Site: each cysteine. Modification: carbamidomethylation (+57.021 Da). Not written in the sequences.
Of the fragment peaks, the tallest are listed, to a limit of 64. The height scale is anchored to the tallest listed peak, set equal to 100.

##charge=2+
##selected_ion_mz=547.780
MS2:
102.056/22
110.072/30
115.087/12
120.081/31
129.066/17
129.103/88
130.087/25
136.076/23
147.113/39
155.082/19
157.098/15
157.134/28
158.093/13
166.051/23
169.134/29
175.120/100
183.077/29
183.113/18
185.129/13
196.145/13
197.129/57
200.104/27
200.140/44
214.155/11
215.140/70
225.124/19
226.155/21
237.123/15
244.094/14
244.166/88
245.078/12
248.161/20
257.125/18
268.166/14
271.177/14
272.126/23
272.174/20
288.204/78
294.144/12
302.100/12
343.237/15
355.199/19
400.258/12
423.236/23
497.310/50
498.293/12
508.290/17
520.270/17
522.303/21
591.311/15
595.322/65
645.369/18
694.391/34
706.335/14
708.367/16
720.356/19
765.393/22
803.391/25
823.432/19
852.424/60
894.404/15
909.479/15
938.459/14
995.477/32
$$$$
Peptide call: VGDEVSGYIR (almost certain, 99%)
Modified residues: none
Elemental formula: C47H75N13O17
Theoretical neutral mass: 1093.5404 Da
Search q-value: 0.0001
Protein: rRNA biogenesis protein RRP5 (NCU06272, Q7SB69)
Protein positions: 833-842
Organism: Neurospora crassa
Stretches of unproven order: G7-Y8
What each peak is: 102.06 immonium E; 129.10 a2; 136.08 immonium Y; 157.10 b2; 158.09 y1-NH3; 175.12 y1; 271.18 y2-NH3; 272.13 b3; 288.20 y2; 302.10 int GDE; 508.29 y4; 595.32 y5; 694.39 y6; 823.43 y7; 938.46 y8; 995.48 y9

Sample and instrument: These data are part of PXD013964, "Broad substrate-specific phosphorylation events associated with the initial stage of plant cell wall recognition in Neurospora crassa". Sample species: Neurospora crassa. Mycelia lysed, reduced, alkylated, trypsin digested, C18 desalted; 200 µg peptides enriched for phosphopeptides by Fe3+-NTA IMAC; label-free LC-MS/MS on Q Exactive (HF) for global and phospho-proteome. Digested with trypsin.